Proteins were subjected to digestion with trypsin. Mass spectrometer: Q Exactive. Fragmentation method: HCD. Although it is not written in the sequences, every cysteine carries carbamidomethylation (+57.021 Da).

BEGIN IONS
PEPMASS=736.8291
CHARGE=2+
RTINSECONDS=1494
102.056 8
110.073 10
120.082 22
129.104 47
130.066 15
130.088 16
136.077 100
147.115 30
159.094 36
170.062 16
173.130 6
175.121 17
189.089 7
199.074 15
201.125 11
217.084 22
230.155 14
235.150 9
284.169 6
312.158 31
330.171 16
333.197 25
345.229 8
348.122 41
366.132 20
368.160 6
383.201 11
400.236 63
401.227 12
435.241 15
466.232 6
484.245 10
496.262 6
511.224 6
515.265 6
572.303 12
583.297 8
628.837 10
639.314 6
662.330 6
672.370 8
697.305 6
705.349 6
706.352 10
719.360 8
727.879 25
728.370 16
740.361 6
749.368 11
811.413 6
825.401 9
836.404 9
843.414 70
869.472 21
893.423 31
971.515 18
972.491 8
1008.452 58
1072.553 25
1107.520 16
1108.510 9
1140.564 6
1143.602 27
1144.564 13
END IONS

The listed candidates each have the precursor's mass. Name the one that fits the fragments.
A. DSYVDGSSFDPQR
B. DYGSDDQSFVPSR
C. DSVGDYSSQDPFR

The answer is A.

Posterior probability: 99%
Identified fragments: [(136.077, "imm(Y)"), (400.236, "y3+"), (1008.452, "y9+"), (348.122, "b3-H2O+"), (893.423, "y8+"), (120.082, "imm(F)"), (366.132, "b3+"), (175.121, "y1+"), (1107.520, "y10+"), (749.368, "y6+"), (836.404, "y7+"), (662.330, "y5+"), (515.265, "y4+")]